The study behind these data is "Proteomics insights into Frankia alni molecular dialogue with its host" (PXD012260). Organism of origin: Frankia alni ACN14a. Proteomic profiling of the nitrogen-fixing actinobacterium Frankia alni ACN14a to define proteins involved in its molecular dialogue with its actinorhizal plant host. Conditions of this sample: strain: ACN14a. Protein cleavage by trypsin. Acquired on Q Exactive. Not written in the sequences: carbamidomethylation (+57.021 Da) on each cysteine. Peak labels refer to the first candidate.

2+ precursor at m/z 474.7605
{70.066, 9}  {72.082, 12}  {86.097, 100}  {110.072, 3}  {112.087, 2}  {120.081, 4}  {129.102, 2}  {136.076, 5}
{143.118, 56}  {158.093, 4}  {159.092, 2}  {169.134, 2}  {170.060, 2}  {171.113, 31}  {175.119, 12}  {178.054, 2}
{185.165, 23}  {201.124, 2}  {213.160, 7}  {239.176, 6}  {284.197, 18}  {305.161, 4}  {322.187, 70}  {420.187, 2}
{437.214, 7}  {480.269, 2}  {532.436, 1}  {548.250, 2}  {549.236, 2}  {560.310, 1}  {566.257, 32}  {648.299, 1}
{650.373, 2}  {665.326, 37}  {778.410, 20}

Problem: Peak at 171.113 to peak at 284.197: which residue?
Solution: For a gap of 113.084, the match is leucine or isoleucine (L/I), with residue mass 113.084.

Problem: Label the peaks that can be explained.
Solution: imm(V) 72.08; imm(L/I) 86.10; imm(R-NH3) 112.09; imm(F) 120.08; a2 143.12; y1-NH3 158.09; b2 171.11; y1 175.12; internal LV-CO 185.17; internal LV 213.16; b3 284.20; y2-NH3 305.16; y2 322.19; y3-NH3 420.19; y3 437.21; y4-H2O 548.25; y4-NH3 549.24; y4 566.26; y5-NH3 648.30; y5 665.33; y6 778.41

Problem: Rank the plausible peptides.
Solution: GLLVEDFR
How sure: 99%
Runners-up: nothing close

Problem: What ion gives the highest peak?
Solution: The ion imm(L/I) accounts for m/z 86.097: the immonium ion of leucine or isoleucine.